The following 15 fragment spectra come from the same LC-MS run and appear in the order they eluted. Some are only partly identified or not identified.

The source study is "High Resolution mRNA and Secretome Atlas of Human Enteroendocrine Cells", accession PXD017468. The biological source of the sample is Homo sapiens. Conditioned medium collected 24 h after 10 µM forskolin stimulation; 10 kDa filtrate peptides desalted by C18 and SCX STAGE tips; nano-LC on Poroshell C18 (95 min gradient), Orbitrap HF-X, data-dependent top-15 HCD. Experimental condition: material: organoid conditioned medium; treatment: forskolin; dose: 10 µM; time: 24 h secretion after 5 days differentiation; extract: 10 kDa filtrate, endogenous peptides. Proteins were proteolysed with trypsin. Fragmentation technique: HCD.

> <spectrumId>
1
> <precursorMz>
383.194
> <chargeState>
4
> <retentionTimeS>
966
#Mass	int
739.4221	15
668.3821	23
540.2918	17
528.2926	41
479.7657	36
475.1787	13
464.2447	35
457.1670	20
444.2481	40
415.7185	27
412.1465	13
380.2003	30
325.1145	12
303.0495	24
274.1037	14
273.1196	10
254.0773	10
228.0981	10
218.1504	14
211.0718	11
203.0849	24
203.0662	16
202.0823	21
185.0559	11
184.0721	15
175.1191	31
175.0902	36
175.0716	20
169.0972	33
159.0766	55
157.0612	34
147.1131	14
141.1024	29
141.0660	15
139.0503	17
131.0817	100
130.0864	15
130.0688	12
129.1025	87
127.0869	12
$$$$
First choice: SANSN(+0.98)PAMAPRERK [65%] or SAN(+0.98)SNPAMAPRERK [20%] or something unlisted [15%]
The site of the modification is ambiguous.
What each peak is (top candidate):
129.10,y1-H2O
130.09,y1-NH3
131.08,a2
141.07,b2-H2O
147.11,y1
159.08,b2
273.12,b3
444.25,y7²⁺
457.17,b5-H2O
475.18,b5
479.77,y8²⁺
528.29,y9²⁺
668.38,y5-NH3
739.42,y6-NH3

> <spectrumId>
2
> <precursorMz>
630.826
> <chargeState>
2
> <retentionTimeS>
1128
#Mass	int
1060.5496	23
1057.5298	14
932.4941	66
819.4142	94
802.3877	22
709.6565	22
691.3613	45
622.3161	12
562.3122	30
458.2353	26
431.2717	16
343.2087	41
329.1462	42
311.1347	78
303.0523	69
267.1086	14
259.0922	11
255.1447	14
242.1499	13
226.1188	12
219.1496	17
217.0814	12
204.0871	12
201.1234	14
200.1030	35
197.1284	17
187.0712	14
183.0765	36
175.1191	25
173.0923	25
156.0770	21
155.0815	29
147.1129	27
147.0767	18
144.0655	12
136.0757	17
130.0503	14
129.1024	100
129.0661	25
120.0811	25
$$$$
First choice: EAQIQEMRQK [99%]
What each peak is:
129.10,y1-H2O
147.11,y1
173.09,a2
183.08,b2-H2O
200.10,int AQ
242.15,int QI
311.13,b3-H2O
329.15,b3
431.27,y3
458.24,y7-NH3²⁺
562.31,y4
622.32,prec-NH3²⁺
691.36,y5
802.39,y6-NH3
819.41,y6
932.49,y7
1060.55,y8

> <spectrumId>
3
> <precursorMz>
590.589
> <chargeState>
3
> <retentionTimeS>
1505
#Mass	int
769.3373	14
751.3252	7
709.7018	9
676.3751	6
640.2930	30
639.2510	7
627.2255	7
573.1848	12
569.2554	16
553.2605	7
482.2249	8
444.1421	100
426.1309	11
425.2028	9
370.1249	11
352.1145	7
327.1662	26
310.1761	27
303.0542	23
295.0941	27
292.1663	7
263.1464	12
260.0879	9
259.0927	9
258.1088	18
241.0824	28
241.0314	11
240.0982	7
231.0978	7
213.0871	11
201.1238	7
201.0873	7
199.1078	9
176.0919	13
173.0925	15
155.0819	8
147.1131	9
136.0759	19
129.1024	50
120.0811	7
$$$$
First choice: EEEQEENLEASGDYK [90%]
What each peak is:
129.10,y1-H2O
136.08,Y immonium
147.11,y1
231.10,a2
241.08,b2-H2O
259.09,b2
260.09,int SGD
292.17,y2-H2O
310.18,y2
370.12,b3-H2O
425.20,y3
482.22,y4
569.26,y5
627.23,b5-H2O
640.29,y6
751.33,y7-H2O
769.34,y7

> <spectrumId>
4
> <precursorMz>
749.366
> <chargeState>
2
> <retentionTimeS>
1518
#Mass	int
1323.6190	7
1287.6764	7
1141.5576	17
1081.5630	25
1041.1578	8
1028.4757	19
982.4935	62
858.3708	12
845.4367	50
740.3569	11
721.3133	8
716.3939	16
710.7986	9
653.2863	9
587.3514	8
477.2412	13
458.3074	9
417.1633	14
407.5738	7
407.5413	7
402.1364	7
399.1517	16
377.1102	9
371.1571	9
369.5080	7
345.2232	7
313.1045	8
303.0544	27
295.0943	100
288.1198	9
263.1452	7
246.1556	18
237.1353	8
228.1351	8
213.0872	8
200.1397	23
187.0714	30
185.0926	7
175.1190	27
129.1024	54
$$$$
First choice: ETGEVHEEELVAR [99%]
What each peak is:
175.12,y1
187.07,int GE
213.09,b2-H2O
237.14,int VH
246.16,y2
288.12,b3
345.22,y3
399.15,b4-H2O
417.16,b4
458.31,y4
587.35,y5
653.29,b6
716.39,y6
740.36,prec-H2O²⁺
845.44,y7
982.49,y8
1081.56,y9
1323.62,b12

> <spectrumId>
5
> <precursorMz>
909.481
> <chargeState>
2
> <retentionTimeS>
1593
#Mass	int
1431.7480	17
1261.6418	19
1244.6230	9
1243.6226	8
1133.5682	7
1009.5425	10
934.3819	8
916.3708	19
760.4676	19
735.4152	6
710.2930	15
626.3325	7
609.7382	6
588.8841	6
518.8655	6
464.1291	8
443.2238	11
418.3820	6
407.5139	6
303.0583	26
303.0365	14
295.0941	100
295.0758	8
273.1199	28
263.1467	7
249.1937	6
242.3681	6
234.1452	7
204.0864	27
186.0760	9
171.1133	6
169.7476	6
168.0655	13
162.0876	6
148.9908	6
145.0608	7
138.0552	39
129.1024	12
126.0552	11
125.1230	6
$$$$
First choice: SGQLGIQEEDLRKESK with an M+1 precursor [99%]
What each peak is:
129.10,y1-H2O
145.06,b2
234.15,y2
273.12,b3
443.22,b5
760.47,y6
1243.62,y10-H2O
1244.62,y10-NH3
1261.64,y10
1431.75,y12

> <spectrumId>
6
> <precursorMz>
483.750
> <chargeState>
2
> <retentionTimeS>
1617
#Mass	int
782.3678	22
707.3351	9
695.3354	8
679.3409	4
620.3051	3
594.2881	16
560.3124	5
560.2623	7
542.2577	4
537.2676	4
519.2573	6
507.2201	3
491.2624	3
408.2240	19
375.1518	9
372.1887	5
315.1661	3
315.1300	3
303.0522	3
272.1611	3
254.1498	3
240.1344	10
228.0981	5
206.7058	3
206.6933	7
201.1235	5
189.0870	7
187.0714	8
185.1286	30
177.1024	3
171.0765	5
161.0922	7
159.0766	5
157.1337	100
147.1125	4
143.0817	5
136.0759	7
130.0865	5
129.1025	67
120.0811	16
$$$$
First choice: ALSTGEKGFG [99%]
What each peak is:
120.08,F immonium
157.13,a2
159.08,int TG
161.09,int ST-CO
171.08,int ST-H2O
185.13,b2
187.07,int GE
189.09,int ST
201.12,int LS
254.15,b3-H2O
272.16,b3
315.17,int GEK
372.19,int GEKG
375.15,int STGE
408.22,y4
519.26,y5-H2O
537.27,y5
594.29,y6
695.34,y7
782.37,y8

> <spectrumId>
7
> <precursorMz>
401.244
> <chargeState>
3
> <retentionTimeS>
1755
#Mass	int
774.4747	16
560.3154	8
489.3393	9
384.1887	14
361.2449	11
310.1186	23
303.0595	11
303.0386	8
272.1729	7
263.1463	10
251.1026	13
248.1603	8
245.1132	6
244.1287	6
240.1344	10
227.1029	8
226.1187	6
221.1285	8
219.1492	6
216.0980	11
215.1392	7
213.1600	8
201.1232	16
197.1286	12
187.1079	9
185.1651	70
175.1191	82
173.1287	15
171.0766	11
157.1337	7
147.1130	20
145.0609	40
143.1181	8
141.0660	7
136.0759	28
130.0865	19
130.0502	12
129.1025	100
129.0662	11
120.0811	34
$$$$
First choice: LVSGAGDIKLTK [99%]
What each peak is:
129.10,y1-H2O
130.09,y1-NH3
147.11,y1
185.17,a2
213.16,b2
216.10,int SGA
226.12,int VSG-H2O
244.13,int VSG
248.16,y2
361.24,y3
489.34,y4
774.47,y7

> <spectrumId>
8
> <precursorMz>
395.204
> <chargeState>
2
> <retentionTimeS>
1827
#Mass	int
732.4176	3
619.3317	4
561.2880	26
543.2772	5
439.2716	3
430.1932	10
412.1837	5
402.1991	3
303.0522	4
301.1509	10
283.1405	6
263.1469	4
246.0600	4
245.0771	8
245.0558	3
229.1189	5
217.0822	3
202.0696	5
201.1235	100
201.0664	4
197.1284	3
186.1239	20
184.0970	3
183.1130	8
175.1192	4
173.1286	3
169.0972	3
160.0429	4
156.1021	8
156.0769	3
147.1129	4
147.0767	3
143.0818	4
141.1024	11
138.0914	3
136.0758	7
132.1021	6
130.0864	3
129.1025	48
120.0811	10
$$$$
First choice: not identified

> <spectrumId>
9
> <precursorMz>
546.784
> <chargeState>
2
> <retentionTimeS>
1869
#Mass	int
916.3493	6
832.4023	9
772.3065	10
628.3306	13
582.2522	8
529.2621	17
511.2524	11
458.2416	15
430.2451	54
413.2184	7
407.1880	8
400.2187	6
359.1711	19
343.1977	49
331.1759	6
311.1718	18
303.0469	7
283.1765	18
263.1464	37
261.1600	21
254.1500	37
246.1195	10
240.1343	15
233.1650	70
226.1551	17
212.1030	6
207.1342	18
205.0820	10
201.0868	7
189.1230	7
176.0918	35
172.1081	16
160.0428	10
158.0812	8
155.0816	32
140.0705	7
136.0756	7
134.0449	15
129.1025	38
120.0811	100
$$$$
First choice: no reliable match

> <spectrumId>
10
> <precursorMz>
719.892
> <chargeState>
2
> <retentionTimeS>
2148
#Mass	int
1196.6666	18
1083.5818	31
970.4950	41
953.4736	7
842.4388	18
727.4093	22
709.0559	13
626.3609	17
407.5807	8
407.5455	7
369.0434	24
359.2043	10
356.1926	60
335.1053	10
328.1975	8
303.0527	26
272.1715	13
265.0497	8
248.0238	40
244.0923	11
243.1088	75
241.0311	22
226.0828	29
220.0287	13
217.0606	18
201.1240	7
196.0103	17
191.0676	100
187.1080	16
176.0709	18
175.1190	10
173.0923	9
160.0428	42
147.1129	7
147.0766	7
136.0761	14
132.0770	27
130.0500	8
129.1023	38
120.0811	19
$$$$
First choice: NQLLQDTPVASPR [99%]
What each peak is:
175.12,y1
226.08,b2-NH3
243.11,b2
244.09,int QD
272.17,y2
328.20,a3
356.19,b3
359.20,y3
626.36,y6
727.41,y7
842.44,y8
953.47,y9-NH3
970.50,y9
1083.58,y10
1196.67,y11

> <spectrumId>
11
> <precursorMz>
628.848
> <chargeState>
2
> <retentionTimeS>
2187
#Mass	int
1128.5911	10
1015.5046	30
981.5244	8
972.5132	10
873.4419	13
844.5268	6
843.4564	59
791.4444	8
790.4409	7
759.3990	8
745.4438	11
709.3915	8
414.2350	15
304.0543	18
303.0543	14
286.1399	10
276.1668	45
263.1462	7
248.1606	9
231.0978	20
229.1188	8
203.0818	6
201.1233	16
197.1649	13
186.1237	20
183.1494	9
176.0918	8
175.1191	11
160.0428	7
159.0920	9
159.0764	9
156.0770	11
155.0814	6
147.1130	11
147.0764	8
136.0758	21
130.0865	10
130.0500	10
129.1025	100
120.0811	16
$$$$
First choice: KIGDPLLEDTR [99%]
What each peak is:
175.12,y1
276.17,y2
286.14,int IGD
414.24,b4
843.46,y7
981.52,b9
1015.50,y9
1128.59,y10

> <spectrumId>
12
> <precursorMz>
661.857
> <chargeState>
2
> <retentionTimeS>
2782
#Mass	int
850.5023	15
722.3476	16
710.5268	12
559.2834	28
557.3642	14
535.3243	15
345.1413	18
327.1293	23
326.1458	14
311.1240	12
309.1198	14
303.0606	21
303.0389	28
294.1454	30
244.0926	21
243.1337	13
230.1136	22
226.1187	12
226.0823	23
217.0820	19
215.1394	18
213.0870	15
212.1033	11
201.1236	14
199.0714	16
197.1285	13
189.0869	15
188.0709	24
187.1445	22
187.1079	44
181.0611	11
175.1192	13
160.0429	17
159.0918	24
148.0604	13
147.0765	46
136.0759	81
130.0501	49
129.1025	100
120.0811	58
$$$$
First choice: ENTQTTIKLFQ [99%]
What each peak is:
120.08,F immonium
130.05,y1-NH3
147.08,y1
226.08,b2-H2O
244.09,b2
294.15,y2
327.13,b3-H2O
345.14,b3
535.32,y4
850.50,y7

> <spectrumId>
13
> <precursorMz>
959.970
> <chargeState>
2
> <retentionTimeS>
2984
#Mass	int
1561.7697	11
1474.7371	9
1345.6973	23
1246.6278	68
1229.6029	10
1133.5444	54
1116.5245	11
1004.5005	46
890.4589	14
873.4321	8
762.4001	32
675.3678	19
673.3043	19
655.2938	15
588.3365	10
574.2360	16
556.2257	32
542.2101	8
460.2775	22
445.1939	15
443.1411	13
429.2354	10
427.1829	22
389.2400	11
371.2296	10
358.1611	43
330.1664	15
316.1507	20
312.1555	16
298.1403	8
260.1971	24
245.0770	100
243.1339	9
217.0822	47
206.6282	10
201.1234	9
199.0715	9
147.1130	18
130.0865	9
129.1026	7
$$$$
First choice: DELSEVLENQSSQAELK [99%]
What each peak is:
129.10,y1-H2O
130.09,y1-NH3
147.11,y1
201.12,int LS
217.08,a2
243.13,int EL
245.08,b2
260.20,y2
298.14,int SEV-H2O
316.15,int SEV
330.17,a3
358.16,b3
371.23,y3-H2O
389.24,y3
427.18,b4-H2O
429.24,int LSEV
445.19,b4
460.28,y4
556.23,b5-H2O
574.24,b5
588.34,y5
655.29,b6-H2O
673.30,b6
675.37,y6
762.40,y7
873.43,y8-NH3
890.46,y8
1004.50,y9
1116.52,y10-NH3
1133.54,y10
1229.60,y11-NH3
1246.63,y11
1345.70,y12
1474.74,y13
1561.77,y14

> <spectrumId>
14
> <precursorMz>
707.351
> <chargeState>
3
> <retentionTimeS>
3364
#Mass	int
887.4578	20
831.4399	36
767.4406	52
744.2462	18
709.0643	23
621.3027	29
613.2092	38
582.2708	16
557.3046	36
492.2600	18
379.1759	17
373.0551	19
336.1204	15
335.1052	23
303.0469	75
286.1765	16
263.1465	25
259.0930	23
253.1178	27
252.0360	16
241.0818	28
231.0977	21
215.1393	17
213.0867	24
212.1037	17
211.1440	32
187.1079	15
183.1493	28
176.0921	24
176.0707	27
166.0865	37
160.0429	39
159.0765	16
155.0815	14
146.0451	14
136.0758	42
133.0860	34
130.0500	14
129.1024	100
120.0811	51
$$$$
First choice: EEENEMIKLTAPLEIGM(+15.99)R with an M+1 precursor [65%] or EEEN(+0.98)EMIKLTAPLEIGM(+15.99)R [20%]
The extra dalton could be deamidation or an isotope peak.
What each peak is (top candidate):
231.10,a2
241.08,b2-H2O
259.09,b2
286.18,int LTA
379.18,y3
492.26,y4
557.30,y5-CH4SO
613.21,b5-H2O
621.30,y5
744.25,b6-H2O
767.44,y7-CH4SO
831.44,y7

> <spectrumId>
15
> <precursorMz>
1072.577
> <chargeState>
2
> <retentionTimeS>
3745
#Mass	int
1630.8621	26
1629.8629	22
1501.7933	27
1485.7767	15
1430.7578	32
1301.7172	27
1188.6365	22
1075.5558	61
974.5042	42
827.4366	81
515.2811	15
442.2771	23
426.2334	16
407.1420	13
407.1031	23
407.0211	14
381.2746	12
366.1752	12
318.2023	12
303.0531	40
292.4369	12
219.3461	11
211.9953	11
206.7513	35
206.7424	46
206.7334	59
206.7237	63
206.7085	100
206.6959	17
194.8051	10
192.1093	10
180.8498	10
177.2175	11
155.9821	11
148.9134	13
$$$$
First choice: ASVSGIQAELLTFPNSSPGLR [90%]
What each peak is:
442.28,y4
515.28,b6
827.44,y8
974.50,y9
1075.56,y10
1188.64,y11
1301.72,y12
1430.76,y13
1501.79,y14
1629.86,y15
1630.86,y15 iso1